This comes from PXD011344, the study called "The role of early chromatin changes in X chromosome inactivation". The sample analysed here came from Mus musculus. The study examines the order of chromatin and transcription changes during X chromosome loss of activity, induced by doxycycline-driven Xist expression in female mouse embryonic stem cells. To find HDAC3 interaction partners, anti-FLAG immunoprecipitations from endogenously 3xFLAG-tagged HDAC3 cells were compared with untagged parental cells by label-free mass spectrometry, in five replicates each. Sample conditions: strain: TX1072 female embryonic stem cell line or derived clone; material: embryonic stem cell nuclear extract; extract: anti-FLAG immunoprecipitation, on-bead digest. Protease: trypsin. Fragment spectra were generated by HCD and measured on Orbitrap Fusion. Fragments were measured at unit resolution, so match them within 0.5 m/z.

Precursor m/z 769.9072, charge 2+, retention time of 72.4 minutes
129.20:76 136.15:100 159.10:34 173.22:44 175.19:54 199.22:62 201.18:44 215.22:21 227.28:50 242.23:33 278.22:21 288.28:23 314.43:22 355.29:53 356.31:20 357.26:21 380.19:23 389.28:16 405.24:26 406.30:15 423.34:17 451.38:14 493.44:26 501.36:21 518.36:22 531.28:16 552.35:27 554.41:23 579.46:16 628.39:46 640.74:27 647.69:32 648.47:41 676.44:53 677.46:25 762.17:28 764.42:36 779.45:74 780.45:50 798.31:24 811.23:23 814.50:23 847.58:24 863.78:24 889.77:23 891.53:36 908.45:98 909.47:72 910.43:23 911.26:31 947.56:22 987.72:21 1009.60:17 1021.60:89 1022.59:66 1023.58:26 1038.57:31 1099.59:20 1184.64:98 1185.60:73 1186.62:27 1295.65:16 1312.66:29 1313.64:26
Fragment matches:
- 136.15: Imm-Y
- 175.19: y1
- 199.22: a2
- 227.28: b2
- 288.28: y2
- 355.29: b3
- 451.38: y3
- 501.36: b4-NH3
- 518.36: b4
- 579.46: y4
- 676.44: y5
- 677.46: y5 M+1
- 779.45: y6
- 908.45: y7
- 909.47: y7 M+1
- 1021.60: y8
- 1022.59: y8 M+1
- 1184.64: y9
- 1185.60: y9 M+1
- 1295.65: y10-NH3
- 1312.66: y10
- 1313.64: y10 M+1
Ranking: {"ILQYLECPQYLR": 0.99}
Mods: none; Error: +2.3 ppm; Cleavages seen: 10 of 11; Protein: 28S rRNA (uridine-N(3))-methyltransferase (Spout1, Q3UHX9); Location: 146-157; Protein's organism: Mus musculus; Stretches of unproven order: none